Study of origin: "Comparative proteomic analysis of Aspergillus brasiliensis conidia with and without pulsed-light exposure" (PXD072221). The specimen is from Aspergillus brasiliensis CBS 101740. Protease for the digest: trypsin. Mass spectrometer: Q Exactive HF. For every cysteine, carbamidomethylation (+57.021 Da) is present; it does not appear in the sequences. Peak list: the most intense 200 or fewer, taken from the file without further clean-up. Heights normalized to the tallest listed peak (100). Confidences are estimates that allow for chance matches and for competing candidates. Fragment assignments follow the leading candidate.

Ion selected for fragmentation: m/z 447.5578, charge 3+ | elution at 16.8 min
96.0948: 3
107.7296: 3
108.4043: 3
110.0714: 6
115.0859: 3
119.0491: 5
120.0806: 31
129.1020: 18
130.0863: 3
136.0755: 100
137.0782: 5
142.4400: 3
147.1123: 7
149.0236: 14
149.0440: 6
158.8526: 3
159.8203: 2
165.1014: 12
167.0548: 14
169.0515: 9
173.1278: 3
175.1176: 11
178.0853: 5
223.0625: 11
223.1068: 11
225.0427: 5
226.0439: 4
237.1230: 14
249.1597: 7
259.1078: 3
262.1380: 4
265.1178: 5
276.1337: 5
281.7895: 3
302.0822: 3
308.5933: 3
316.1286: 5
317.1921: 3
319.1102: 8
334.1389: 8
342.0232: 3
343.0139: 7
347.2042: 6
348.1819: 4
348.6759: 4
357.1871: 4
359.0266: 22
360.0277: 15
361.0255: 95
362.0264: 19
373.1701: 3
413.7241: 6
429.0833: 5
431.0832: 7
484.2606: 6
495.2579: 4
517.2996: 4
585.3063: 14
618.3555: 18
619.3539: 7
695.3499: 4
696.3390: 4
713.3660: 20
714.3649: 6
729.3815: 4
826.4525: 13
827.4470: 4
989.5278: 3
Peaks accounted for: y1 = 175.1176 | y3 = 347.2042 | y4 = 484.2606 | y5 = 585.3063 | y6 = 713.3660 | y6^2+ = 357.1871 | y7 = 826.4525 | y7^2+ = 413.7241 | y8 = 989.5278 | y8^2+ = 495.2579 | y3-H2O^2+ = 165.1014 | y6-H2O = 695.3499 | y6-NH3 = 696.3390 | y6-H2O^2+ = 348.1819 | y6-NH3^2+ = 348.6759 | b3-H2O = 334.1389 | a2 = 223.1068 | imm(H) = 110.0714 | imm(Y) = 136.0755 | imm(Y) isotope = 137.0782 | y6 isotope = 714.3649
Top hit: YSTYIQTHATR
Reliability: 99%
Elemental formula: C59H89N17O19 | Monoisotopic mass: 1339.6521 Da | Precursor mass error: -0.4 ppm | Intensity explained: 37% | Backbone bonds with an ion: 7 of 10 | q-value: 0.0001 | From protein: Glutamate decarboxylase (ASPBRDRAFT_46120, A0A1L9UAY6) | Protein's organism: Aspergillus brasiliensis | Neutral mass: 1339.652 Da | Order taken from the database: Y1-T3, A9-T10